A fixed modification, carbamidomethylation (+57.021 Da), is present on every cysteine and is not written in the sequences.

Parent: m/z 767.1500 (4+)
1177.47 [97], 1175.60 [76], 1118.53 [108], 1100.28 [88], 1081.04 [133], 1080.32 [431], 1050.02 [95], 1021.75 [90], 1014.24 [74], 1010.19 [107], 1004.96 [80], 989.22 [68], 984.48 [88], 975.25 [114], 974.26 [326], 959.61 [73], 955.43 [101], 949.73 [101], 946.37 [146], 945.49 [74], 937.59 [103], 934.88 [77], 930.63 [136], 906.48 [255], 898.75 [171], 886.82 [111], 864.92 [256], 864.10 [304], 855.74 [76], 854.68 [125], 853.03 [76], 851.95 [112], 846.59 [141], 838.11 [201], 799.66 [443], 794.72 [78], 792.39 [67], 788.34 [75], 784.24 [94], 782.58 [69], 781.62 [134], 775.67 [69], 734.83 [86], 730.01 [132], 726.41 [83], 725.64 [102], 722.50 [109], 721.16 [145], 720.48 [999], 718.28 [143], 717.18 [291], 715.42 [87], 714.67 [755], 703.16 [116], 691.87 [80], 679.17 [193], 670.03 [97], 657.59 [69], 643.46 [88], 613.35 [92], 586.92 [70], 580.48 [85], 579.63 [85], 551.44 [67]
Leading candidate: IHILPSMNPDGYEVAAAQGPNKPGYLVGR at M+1
Probability: 90%
Alternative assignments: none
Modifications: none
Theoretical neutral mass: 3063.5600 Da
Intensity explained: 42%
Bond coverage: 8 of 28
Source protein: Carboxypeptidase N catalytic chain (CPN1, P15169)
Taxon: Homo sapiens
Order not fixed by the main ion series: I1-M7, P9-D10, A16-R29
Annotated peaks:
1177.47 [97] = unassigned, 1175.60 [76] = b11, 1118.53 [108] = b10, 1100.28 [88] = unassigned, 1081.04 [133] = unassigned, 1080.32 [431] = y21 2+, 1050.02 [95] = unassigned, 1021.75 [90] = unassigned, 1014.24 [74] = unassigned, 1010.19 [107] = unassigned, 1004.96 [80] = unassigned, 989.22 [68] = unassigned, 984.48 [88] = unassigned, 975.25 [114] = unassigned, 974.26 [326] = y19 2+, 959.61 [73] = unassigned, 955.43 [101] = unassigned, 949.73 [101] = unassigned, 946.37 [146] = unassigned, 945.49 [74] = unassigned, 937.59 [103] = unassigned, 934.88 [77] = unassigned, 930.63 [136] = unassigned, 906.48 [255] = b8, 898.75 [171] = unassigned, 886.82 [111] = unassigned, 864.92 [256] = unassigned, 864.10 [304] = y17 2+, 855.74 [76] = unassigned, 854.68 [125] = unassigned, 853.03 [76] = unassigned, 851.95 [112] = unassigned, 846.59 [141] = unassigned, 838.11 [201] = unassigned, 799.66 [443] = y16 2+, 794.72 [78] = unassigned, 792.39 [67] = b7, 788.34 [75] = unassigned, 784.24 [94] = b14 2+, 782.58 [69] = unassigned, 781.62 [134] = unassigned, 775.67 [69] = unassigned, 734.83 [86] = unassigned, 730.01 [132] = unassigned, 726.41 [83] = unassigned, 725.64 [102] = unassigned, 722.50 [109] = unassigned, 721.16 [145] = unassigned, 720.48 [999] = y21 3+, 718.28 [143] = unassigned, 717.18 [291] = unassigned, 715.42 [87] = unassigned, 714.67 [755] = y14 2+, 703.16 [116] = unassigned, 691.87 [80] = unassigned, 679.17 [193] = unassigned, 670.03 [97] = b12 2+, 657.59 [69] = unassigned, 643.46 [88] = b6-H2O or y12 2+, 613.35 [92] = unassigned, 586.92 [70] = unassigned, 580.48 [85] = unassigned, 579.63 [85] = unassigned, 551.44 [67] = unassigned

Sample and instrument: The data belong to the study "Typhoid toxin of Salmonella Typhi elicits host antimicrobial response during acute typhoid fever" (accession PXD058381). The sample originates from Homo sapiens. Conditions of this sample: material: blood plasma, immunodepleted of 14 abundant proteins. Enzyme used for proteolysis: trypsin. Instrument: LTQ Orbitrap Elite; fragmentation: CID. Expect fragment mass errors of up to 0.5 m/z.